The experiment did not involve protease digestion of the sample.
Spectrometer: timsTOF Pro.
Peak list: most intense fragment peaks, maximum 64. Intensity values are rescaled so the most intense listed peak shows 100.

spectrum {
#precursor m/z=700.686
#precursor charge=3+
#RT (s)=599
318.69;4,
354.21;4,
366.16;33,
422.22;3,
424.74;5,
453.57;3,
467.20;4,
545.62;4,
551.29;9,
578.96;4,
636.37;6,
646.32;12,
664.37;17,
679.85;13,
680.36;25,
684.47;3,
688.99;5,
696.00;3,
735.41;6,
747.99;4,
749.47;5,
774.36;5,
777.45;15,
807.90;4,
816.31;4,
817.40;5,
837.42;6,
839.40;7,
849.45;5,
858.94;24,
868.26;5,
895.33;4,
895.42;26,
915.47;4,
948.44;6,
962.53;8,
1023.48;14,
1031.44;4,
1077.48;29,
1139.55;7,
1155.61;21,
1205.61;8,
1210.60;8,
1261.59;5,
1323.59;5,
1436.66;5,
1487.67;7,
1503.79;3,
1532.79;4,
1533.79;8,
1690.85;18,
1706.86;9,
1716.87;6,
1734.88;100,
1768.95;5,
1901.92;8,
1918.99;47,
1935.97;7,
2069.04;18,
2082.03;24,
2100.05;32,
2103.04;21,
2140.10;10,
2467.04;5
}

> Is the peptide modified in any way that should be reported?
No, nothing to report.

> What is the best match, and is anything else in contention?
HGKVEIIANDQGNRTTPSY
Conf.: secure

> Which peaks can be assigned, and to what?
| m/z | ion |
|---|---|
| 366.16 | y3 |
| 467.20 | y4 |
| 895.42 | y8 |
| 1023.48 | y9 |
| 1323.59 | y12 |
| 1436.66 | y13 |
| 551.29 | b5 |
| 664.37 | b6 |
| 777.45 | b7 |
| 424.74 | b8^2 |
| 962.53 | b9 |
| 1205.61 | b11 |
| 1532.79 | b14 |
| 817.40 | b15^2 |
| 1734.88 | b16 |
| 1918.99 | b18 |
| 679.85 | b13-H2O^2 |
| 1716.87 | b16-H2O |
| 858.94 | b16-H2O^2 |
| 1901.92 | b18-NH3 |

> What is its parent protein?
Heat shock 70 kDa protein 1-like (Hspa1l, P16627), residues 25 to 43; the same sequence is also encoded elsewhere (other genes: 8).

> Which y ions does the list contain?
y3, y4, y8, y9, y12 and y13.

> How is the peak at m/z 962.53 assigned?
The peak at m/z 962.53 is the ion b9, which here means the first 9 residues (HGKVEIIAN), charge 1+.